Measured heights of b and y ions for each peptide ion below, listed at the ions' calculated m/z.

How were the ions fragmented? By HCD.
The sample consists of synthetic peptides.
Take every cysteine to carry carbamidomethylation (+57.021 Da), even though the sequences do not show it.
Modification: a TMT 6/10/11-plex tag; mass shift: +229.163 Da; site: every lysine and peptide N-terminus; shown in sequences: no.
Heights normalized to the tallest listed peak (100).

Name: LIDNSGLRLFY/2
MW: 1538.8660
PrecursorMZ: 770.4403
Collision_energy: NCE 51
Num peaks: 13
182.081 9 y1+
329.150 12 y2+
343.254 95 b1+
456.338 39 b2+
571.365 100 b3+
598.335 3 y4+
685.408 37 b4+
768.440 3 y6+
772.440 25 b5+
829.462 39 b6+
855.472 4 y7+
942.546 7 b7+
969.515 14 y8+

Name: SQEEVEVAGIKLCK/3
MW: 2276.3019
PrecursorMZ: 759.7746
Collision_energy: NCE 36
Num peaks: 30
317.202 20 b1+
376.276 100 y1+
445.261 18 b2+
503.828 25 y4++
536.306 37 y2+
560.370 15 y5++
574.303 24 b3+
624.399 32 y7++
649.390 39 y3+
673.933 31 y8++
703.346 41 b4+
738.455 22 y9++
787.989 21 y10++
802.414 32 b5+
814.967 42 b11++
852.510 19 y11++
871.509 20 b12++
917.031 14 y12++
931.457 60 b6+
951.524 12 b13++
981.061 14 y13++
1006.648 29 y4+
1030.525 36 b7+
1101.562 23 b8+
1119.732 5 y5+
1158.584 31 b9+
1247.791 20 y7+
1271.668 11 b10+
1346.859 9 y8+
1475.902 8 y9+

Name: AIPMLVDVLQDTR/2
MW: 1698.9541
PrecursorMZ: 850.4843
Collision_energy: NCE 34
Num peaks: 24
175.119 7 y1+
276.167 73 y2+
301.207 69 b1+
391.194 2 y3+
414.291 100 b2+
511.344 1 b3+
519.252 2 y4+
632.336 2 y5+
642.385 8 b4+
643.842 2 y11++
731.405 27 y6+
755.469 8 b5+
846.432 5 y7+
854.537 6 b6+
945.500 5 y8+
969.564 16 b7+
1058.584 4 y9+
1068.632 5 b8+
1181.717 3 b9+
1189.625 3 y10+
1286.677 66 y11+
1309.775 1 b10+
1399.761 7 y12+
1424.802 9 b11+

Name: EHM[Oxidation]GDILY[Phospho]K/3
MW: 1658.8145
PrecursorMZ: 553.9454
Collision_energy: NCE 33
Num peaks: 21
248.639 6 b2++
322.157 10 b3++
350.668 8 b4++
359.213 3 b1+
366.698 30 y3++
376.276 26 y1+
408.181 100 b5++
423.240 10 y4++
464.723 28 b6++
496.272 19 b2+
521.265 6 b7++
582.782 1 y7++
619.305 63 y2+
642.780 3 b8++
643.307 2 b3+
732.389 43 y3+
815.356 11 b5+
845.474 10 y4+
928.440 4 b6+
960.500 2 y5+
1017.522 3 y6+

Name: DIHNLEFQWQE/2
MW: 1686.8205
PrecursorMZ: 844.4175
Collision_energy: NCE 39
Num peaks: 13
148.060 5 y1+
345.197 77 b1+
411.737 67 b5++
458.281 60 b2+
476.258 100 b6++
549.793 16 b7++
595.340 56 b3+
613.822 5 b8++
709.383 47 b4+
822.467 19 b5+
951.510 23 b6+
1098.578 7 b7+
1226.637 5 b8+

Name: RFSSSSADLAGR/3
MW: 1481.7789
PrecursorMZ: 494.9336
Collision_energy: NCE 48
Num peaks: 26
175.119 75 y1+
193.639 23 b1++
232.140 20 y2+
267.173 9 b2++
303.178 47 y3+
310.690 5 b3++
354.206 4 b4++
386.271 9 b1+
397.722 8 b5++
416.262 100 y4+
441.238 23 b6++
476.756 12 b7++
531.289 27 y5+
534.270 79 b8++
590.812 1 b9++
602.326 15 y6+
620.372 2 b3+
689.358 10 y7+
707.404 2 b4+
776.390 7 y8+
794.436 2 b5+
881.468 3 b6+
950.454 3 y10+
952.505 2 b7+
1067.532 9 b8+
1097.522 2 y11+

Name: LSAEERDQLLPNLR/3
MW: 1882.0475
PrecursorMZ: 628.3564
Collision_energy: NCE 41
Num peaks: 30
175.119 100 y1+
250.153 6 y4++
288.203 12 y2+
343.254 35 b1+
402.246 6 y3+
430.286 27 b2+
458.258 9 b6++
499.299 100 y4+
501.323 39 b3+
515.772 34 b7++
562.830 20 y9++
579.801 55 b8++
612.383 43 y5+
627.352 43 y10++
630.366 63 b4+
636.343 58 b9++
691.873 3 y11++
692.885 42 b10++
725.467 26 y6+
727.392 9 y12++
741.412 7 b11++
759.409 25 b5+
770.908 18 y13++
798.433 26 b12++
853.525 36 y7+
968.552 23 y8+
1030.537 4 b7+
1158.595 3 b8+
1271.679 3 b9+
1384.763 3 b10+

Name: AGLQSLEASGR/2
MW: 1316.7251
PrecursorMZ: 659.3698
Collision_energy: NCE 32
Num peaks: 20
175.119 42 y1+
232.140 7 y2+
301.207 55 b1+
319.172 10 y3+
358.229 28 b2+
390.210 100 y4+
471.313 45 b3+
519.252 12 y5+
599.371 48 b4+
632.336 10 y6+
686.403 52 b5+
719.368 30 y7+
799.488 45 b6+
847.427 32 y8+
928.530 99 b7+
960.511 13 y9+
999.567 43 b8+
1017.532 79 y10+
1086.599 19 b9+
1143.621 27 b10+

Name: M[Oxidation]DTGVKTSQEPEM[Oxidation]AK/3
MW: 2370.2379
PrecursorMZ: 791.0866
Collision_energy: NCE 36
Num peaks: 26
376.276 55 y1+
377.206 14 b1+
410.725 25 y5++
447.313 50 y2+
492.233 27 b2+
553.818 14 b6++
593.280 7 b3+
594.348 18 y3+
604.341 11 b7++
647.857 11 b8++
650.302 5 b4+
711.887 30 b9++
723.391 11 y4+
776.408 100 b10++
811.945 9 y10++
820.444 89 y5+
824.934 7 b11++
889.456 20 b12++
889.990 50 y12++
940.514 27 y13++
949.486 14 y6+
998.027 20 y14++
1077.545 59 y7+
1164.577 16 y8+
1265.625 9 y9+
1551.809 7 b10+

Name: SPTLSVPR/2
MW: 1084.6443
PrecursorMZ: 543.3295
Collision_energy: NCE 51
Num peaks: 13
175.119 91 y1+
272.172 81 y2+
317.202 100 b1+
371.240 16 y3+
414.255 3 b2+
458.272 14 y4+
515.303 93 b3+
571.356 8 y5+
628.387 46 b4+
672.404 8 y6+
715.419 24 b5+
769.457 11 y7+
911.540 2 b7+